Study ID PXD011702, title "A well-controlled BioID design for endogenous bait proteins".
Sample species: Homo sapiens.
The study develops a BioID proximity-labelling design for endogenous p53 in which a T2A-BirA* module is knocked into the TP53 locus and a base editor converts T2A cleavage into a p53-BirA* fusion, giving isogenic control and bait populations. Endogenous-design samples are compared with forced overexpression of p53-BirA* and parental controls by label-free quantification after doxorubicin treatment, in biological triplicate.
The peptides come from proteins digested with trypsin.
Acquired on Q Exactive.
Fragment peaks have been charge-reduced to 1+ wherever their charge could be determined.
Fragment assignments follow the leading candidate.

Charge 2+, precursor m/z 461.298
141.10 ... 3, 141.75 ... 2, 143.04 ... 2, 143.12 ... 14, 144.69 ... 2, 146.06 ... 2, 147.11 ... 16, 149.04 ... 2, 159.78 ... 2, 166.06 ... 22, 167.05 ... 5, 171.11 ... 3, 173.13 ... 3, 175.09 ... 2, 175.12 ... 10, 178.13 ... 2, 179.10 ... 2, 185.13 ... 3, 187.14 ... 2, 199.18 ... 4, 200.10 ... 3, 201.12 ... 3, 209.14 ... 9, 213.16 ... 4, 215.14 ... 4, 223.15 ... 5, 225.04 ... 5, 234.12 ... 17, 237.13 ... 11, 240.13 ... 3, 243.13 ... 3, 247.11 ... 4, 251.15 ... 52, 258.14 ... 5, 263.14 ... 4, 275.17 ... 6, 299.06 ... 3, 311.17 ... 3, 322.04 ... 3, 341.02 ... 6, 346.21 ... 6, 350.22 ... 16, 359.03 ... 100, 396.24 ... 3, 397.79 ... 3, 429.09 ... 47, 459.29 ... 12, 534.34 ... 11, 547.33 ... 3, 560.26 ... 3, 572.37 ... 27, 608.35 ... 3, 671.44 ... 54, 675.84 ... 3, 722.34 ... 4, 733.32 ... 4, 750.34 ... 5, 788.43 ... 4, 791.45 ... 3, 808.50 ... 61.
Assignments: y1 at 147.11; internal LA at 185.13; internal AQ at 200.10; internal HV-CO at 209.14; internal VI at 213.16; a2 at 223.15; internal HV at 237.13; b2 at 251.15; y2-NH3 at 258.14; y2 at 275.17; y3 at 346.21; b3 at 350.22; y7-NH3^2 at 396.24; y4 at 459.29; y5 at 572.37; y6 at 671.44; y7 at 808.50
Proposed sequence: IHVILAQK, 0.99
Backbone bonds with an ion: 7 of 7 | Protein: Mini-chromosome maintenance complex-binding protein (MCMBP, Q9BTE3) | Protein's organism: Homo sapiens | Observed mass: 920.581 Da | Order not fixed by the main ion series: none